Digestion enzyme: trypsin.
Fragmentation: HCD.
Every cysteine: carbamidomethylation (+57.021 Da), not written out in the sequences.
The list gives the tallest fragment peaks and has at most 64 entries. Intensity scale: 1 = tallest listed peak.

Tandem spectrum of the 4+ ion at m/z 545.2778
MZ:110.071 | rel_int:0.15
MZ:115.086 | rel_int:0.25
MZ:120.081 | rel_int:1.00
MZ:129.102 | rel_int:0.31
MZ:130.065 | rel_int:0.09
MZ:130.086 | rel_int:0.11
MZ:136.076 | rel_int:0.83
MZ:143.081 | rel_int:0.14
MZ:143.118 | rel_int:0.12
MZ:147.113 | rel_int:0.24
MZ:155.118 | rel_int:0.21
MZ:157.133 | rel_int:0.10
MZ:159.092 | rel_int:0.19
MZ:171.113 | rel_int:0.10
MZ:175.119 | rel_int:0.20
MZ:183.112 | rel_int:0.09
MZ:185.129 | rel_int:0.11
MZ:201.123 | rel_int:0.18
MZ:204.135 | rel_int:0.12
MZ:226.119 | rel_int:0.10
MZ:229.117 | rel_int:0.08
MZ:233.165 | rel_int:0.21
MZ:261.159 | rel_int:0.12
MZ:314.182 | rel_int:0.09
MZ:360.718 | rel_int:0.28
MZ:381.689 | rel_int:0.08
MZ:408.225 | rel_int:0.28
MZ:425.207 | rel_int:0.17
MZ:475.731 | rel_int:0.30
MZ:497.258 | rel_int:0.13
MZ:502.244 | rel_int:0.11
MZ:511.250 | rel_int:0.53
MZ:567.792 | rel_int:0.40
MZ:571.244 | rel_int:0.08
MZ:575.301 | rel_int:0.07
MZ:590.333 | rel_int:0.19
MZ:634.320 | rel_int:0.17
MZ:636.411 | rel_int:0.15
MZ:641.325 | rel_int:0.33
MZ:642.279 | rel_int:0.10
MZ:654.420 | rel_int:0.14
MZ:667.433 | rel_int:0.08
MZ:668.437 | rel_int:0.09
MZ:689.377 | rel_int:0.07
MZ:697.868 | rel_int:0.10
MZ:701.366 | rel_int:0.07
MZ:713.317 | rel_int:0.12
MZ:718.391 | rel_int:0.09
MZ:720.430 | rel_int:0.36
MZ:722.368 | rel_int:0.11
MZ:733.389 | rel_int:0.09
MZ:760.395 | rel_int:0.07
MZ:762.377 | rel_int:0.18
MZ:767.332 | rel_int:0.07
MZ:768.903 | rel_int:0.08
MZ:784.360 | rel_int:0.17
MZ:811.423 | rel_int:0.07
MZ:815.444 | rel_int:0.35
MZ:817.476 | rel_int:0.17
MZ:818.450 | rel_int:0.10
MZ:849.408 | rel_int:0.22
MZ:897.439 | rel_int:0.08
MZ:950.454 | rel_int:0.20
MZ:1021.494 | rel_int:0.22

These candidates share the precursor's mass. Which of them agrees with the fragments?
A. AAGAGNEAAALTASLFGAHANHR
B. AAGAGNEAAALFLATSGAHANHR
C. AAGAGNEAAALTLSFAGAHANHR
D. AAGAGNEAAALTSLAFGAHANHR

Select B (AAGAGNEAAALFLATSGAHANHR).

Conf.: high, 90%
Fragment matches: immonium F (120.081) | y_10 2+ (511.250) | y_11 2+ (567.792) | y_12 2+ (641.325) | y_9 2+ (475.731) | a_2 (115.086) | y_10 (1021.494) | y_8 (849.408) | internal LF-CO (233.165) | y_9 (950.454) | y_1 (175.119) | y_7 (762.377) | b_10 (784.360) | y_8 2+ (425.207) | y_5 (634.320) | immonium H (110.071) | b_2 (143.081) | y_4 (497.258) | b_9 (713.317) | internal LF (261.159) | y_10-H2O 2+ (502.244) | internal AL (185.129) | y_13 2+ (697.868) | internal AL-CO (157.133) | b_8 (642.279) | y_14 2+ (733.389) | b_7 (571.244) | y_15 2+ (768.903) | y_7 2+ (381.689) | b_11 (897.439) | y_15-NH3 2+ (760.395) | b_10-NH3 (767.332)
Likely co-fragmented peptide: KLTPITYPQGLAMAK/3 at m/z 544.65, with y_1 (147.113) | y_6 (590.333) | b_6 (654.420) | y_7 (718.391) | y_8 (815.444) | b_7 (817.476)